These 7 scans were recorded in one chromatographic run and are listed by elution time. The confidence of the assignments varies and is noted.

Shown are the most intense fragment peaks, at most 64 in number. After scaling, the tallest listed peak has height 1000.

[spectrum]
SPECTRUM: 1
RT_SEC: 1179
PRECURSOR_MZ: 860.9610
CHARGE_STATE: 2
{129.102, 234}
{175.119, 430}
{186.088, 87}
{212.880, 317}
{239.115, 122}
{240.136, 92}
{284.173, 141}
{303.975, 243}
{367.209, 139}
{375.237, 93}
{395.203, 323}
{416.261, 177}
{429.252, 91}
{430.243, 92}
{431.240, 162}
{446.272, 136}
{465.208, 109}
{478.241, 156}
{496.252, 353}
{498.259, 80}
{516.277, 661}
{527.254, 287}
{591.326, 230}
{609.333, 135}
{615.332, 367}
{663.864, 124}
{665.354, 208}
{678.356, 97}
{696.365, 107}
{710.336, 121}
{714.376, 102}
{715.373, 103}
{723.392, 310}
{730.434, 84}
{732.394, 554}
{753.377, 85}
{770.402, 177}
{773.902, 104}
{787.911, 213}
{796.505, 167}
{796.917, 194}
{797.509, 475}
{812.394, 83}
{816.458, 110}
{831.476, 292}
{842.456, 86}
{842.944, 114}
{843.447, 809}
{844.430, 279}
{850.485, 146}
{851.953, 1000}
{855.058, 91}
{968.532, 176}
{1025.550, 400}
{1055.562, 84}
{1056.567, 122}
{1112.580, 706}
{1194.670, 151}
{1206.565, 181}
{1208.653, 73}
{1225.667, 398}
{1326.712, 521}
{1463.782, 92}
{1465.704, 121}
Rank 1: ASVHTLSGHTNAVATVR (very strong)
Fragment annotation: 175.119 y1; 375.237 y3; 446.272 y4; 730.434 y7; 831.476 y8; 968.532 y9; 1025.550 y10; 1112.580 y11; 1225.667 y12; 1326.712 y13; 663.864 y13++; 1463.782 y14; 732.394 y14++; 395.203 b4; 496.252 b5; 609.333 b6; 696.365 b7; 753.377 b8; 773.902 b16++; 429.252 y4-NH3; 1208.653 y12-NH3; 723.392 y14-H2O++; 240.136 b3-H2O; 478.241 b5-H2O; 591.326 b6-H2O; 678.356 b7-H2O; 715.373 b15-H2O++; 367.209 a4; 851.953 prec-H2O++; 186.088 int NA; 239.115 int HT

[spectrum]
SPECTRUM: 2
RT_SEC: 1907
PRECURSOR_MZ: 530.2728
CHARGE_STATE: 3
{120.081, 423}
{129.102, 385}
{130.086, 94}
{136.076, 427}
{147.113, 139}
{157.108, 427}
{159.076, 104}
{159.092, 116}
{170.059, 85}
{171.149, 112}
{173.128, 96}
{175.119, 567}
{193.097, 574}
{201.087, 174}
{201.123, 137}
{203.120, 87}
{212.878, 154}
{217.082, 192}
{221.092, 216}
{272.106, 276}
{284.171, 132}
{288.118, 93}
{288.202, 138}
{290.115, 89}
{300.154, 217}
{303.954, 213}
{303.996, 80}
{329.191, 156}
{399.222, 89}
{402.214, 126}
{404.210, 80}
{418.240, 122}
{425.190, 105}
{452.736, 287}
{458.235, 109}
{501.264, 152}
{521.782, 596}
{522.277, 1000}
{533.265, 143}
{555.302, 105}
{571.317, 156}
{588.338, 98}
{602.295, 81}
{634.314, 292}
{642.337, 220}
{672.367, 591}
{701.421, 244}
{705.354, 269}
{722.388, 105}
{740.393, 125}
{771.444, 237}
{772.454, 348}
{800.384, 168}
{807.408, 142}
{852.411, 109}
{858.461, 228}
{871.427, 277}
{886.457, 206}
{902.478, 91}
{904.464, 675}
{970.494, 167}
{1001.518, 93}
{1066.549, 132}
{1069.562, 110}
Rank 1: GYAEVVVASENSVHK (strong)
Fragment annotation: 147.113 y1; 284.171 y2; 800.384 y7; 871.427 y8; 970.494 y9; 1069.562 y10; 221.092 b2; 129.102 y1-H2O; 130.086 y1-NH3; 193.097 a2; 136.076 imm Y

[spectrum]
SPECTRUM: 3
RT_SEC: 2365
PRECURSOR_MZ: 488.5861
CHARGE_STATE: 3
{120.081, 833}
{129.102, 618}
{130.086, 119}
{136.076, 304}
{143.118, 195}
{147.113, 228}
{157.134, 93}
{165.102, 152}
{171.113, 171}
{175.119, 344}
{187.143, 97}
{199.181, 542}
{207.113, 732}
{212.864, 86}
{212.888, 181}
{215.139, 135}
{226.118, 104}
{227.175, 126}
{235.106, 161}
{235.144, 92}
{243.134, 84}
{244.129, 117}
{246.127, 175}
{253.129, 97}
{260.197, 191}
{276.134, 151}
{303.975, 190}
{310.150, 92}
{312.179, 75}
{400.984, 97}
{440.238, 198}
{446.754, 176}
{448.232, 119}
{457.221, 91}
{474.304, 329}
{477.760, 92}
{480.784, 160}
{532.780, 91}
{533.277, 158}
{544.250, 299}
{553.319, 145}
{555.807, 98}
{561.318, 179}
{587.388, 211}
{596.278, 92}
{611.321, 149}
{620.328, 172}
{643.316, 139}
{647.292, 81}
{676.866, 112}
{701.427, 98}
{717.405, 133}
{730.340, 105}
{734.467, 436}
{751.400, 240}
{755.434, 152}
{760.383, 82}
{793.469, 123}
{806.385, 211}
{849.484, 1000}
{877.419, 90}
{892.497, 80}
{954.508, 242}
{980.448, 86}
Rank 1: SFFQSSNLIQHR (very strong)
Fragment annotation: 175.119 y1; 312.179 y2; 440.238 y3; 553.319 y4; 954.508 y8; 477.760 y8++; 235.106 b2; 849.484 y7-H2O; 532.780 y9-H2O++; 533.277 y9-NH3++; 207.113 a2; 120.081 imm F

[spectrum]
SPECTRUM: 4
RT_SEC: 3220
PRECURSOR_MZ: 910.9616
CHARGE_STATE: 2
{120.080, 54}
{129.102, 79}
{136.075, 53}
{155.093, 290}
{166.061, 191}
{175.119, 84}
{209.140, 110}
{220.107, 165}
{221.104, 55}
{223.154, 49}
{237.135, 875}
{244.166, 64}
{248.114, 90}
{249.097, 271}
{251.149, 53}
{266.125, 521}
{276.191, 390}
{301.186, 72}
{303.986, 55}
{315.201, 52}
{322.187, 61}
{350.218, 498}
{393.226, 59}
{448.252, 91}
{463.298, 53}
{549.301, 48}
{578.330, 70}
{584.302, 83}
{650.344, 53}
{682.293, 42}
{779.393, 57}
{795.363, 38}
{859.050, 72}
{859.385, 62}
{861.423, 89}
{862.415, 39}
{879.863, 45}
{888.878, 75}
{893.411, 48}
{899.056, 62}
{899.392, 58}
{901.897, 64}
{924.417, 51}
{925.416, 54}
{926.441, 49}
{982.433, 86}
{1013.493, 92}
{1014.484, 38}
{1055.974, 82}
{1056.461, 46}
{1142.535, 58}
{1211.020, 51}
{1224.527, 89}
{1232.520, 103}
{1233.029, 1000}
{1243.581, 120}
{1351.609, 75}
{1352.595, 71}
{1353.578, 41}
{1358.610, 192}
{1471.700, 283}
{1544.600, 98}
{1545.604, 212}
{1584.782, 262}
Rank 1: VHILDTESFETTFGPK (very strong)
Fragment annotation: 244.166 y2; 301.186 y3; 448.252 y4; 549.301 y5; 650.344 y6; 779.393 y7; 1013.493 y9; 1142.535 y10; 1243.581 y11; 1358.610 y12; 1471.700 y13; 1584.782 y14; 861.423 y15++; 237.135 b2; 350.218 b3; 463.298 b4; 578.330 b5; 129.102 y1-H2O; 209.140 a2; 120.080 imm F

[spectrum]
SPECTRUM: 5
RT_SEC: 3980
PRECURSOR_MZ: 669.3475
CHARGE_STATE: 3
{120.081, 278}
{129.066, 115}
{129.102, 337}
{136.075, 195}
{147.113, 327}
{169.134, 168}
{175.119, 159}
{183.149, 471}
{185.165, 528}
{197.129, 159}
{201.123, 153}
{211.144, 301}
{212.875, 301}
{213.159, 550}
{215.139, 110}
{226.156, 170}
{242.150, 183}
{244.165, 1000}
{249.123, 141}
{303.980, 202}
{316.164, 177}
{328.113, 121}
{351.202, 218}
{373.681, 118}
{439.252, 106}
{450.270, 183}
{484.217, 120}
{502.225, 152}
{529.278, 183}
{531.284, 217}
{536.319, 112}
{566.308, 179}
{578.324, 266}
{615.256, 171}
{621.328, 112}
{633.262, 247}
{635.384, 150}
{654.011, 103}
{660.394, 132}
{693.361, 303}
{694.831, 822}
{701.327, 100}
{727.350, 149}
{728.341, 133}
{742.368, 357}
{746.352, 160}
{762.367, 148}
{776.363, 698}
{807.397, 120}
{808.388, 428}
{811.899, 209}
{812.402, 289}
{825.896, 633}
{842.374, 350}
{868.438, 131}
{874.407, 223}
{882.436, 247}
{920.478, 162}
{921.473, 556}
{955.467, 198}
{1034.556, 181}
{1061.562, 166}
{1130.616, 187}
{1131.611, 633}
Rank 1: no reliable match

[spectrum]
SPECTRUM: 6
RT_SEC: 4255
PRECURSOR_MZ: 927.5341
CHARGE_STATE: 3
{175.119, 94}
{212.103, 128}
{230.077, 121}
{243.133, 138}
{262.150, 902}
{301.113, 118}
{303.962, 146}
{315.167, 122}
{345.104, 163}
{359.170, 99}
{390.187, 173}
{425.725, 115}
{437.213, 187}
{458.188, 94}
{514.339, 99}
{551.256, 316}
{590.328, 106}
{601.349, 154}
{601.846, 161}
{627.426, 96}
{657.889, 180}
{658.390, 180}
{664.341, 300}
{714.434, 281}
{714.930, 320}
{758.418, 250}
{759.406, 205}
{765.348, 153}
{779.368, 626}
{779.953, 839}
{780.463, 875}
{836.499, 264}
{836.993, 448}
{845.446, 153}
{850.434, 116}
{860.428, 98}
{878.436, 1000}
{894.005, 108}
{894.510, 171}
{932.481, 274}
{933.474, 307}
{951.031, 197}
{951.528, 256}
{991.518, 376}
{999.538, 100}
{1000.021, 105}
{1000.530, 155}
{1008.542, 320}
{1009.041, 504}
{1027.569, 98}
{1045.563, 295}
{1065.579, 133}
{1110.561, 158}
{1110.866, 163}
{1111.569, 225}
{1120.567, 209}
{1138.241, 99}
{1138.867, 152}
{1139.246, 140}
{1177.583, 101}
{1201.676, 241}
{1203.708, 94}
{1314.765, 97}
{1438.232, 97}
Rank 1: not identified

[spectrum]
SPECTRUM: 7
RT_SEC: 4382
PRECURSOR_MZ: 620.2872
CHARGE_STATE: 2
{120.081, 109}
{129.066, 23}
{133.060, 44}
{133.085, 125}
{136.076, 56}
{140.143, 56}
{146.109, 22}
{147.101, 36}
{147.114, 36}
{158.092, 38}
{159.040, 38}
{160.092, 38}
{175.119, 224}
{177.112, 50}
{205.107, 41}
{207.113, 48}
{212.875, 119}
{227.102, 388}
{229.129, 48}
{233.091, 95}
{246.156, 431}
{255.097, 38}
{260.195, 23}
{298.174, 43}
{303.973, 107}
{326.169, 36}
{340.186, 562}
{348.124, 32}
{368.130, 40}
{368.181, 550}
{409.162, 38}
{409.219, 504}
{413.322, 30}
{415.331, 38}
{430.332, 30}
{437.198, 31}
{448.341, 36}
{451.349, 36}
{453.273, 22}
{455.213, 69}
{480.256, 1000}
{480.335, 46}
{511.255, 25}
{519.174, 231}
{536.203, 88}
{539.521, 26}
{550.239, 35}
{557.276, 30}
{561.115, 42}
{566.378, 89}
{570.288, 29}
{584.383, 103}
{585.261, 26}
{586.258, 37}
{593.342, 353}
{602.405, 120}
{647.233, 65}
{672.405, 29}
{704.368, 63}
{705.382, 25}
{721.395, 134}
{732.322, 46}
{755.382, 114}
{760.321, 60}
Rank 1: none found

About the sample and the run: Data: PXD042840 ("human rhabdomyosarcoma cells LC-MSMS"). The biological source of the sample is Homo sapiens. Experimental condition: run type: blank. The protein sample was treated with trypsin for digestion. Spectra from Q Exactive HF, fragmentation method HCD.